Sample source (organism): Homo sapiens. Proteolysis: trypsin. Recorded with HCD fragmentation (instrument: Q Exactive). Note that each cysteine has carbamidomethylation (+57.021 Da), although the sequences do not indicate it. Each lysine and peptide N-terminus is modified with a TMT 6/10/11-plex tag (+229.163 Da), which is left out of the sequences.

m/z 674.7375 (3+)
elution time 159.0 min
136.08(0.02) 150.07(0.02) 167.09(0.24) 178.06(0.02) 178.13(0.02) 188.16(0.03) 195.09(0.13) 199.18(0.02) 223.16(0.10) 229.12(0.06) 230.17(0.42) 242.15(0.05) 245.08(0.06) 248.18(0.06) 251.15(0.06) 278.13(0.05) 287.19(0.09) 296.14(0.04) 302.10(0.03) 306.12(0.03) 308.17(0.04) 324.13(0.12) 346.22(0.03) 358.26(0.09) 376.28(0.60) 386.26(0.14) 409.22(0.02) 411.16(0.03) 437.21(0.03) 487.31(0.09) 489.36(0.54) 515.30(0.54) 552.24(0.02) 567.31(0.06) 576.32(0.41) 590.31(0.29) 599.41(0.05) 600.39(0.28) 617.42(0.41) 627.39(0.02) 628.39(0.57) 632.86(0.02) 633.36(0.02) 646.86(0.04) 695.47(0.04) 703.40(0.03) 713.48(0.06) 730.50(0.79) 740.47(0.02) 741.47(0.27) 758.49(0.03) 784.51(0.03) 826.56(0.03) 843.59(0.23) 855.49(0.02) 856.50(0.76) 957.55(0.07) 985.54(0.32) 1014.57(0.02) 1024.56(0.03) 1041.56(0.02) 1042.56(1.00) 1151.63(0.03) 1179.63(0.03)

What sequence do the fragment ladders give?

The precursor at m/z 674.7375, charge 3+, has a neutral mass of 2021.191 Da.

The y series goes from the C-terminus, and its starting value is water plus a proton (19.018):
y1 376.28: +357.26 = K(+229.16)
y2 489.36: +113.08 = L/I
y3 617.42: +128.06 = Q
y4 730.50: +113.08 = L/I
y5 843.59: +113.09 = L/I
Gap from the last y ion to MH+: 1178.61 = an unassigned stretch

b ions: N-terminus first, starting mass one proton (1.007):
b1 287.19: +286.18 = G with the terminal +229.16
b2 386.26: +99.07 = V
b3 515.30: +129.04 = E
b4 628.39: +113.09 = L/I
b5 741.47: +113.08 = L/I
b6 856.50: +115.03 = D
b7 985.54: +129.04 = E
b8 1042.56: +57.02 = G
b9 1179.63: +137.07 = H

So the match is GVEILDEGHILQLK, and its mass works out to 2021.193 Da. The mass differences alone cannot distinguish L from I.

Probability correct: 99%
Peaks accounted for: {"167.09": "int. GH-CO", "195.09": "int. GH", "223.16": "int. HI-CO", "229.12": "int. VE", "230.17": "whole tag", "242.15": "int. LQ", "245.08": "int. DE", "251.15": "int. HI", "287.19": "b1+", "302.10": "int. DEG", "306.12": "int. EGH-H2O", "308.17": "int. GHI", "324.13": "int. EGH", "358.26": "a2+", "376.28": "y1+", "386.26": "b2+", "437.21": "int. EGHI", "487.31": "a3+", "489.36": "y2+", "515.30": "b3+", "590.31": "b9++", "599.41": "y3-H2O+", "600.39": "y3-NH3+", "617.42": "y3+", "628.39": "b4+", "632.86": "y9-NH3++", "633.36": "y9-NH3++ M+1", "646.86": "b10++", "703.40": "b11++", "713.48": "y4-NH3+", "730.50": "y4+", "741.47": "b5+", "826.56": "y5-NH3+", "843.59": "y5+", "856.50": "b6+", "957.55": "a7+", "985.54": "b7+", "1014.57": "a8+", "1024.56": "b8-H2O+", "1042.56": "b8+", "1151.63": "a9+", "1179.63": "b9+"}